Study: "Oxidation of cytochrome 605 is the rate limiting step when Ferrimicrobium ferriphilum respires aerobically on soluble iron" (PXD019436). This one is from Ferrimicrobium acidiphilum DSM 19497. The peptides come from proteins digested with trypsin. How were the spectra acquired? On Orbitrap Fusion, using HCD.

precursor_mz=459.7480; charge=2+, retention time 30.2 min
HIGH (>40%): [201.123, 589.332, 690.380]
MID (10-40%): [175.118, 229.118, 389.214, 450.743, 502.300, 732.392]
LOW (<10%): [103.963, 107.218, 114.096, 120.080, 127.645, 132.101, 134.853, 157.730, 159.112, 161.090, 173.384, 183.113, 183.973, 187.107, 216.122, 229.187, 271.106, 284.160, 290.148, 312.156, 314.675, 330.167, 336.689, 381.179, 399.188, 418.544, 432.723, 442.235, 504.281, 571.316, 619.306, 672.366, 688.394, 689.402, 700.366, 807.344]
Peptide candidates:
  DLTSIVDR - 99%
PTMs: none
Elemental formula: C38H67N11O15
Calculated monoisotopic mass: 917.4818 Da
Mass error: -0.4 ppm
Cleavages seen: 6 of 7
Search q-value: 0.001
Organism: Ferrimicrobium acidiphilum
Measured neutral mass: 917.481 Da
Specificity: one end was not made by the enzyme
Residues whose order the peaks leave open: D1-L2
Fragment matches:
690.380: y(6)
201.123: a(2)
589.332: y(5)
229.118: b(2)
502.300: y(4)
389.214: y(3)
450.743: precursor-H2O(2+)
175.118: y(1)
399.188: b(4)-H2O
312.156: b(3)-H2O
336.689: y(6)-H2O(2+)
672.366: y(6)-H2O
290.148: y(2)
571.316: y(5)-H2O
330.167: b(3)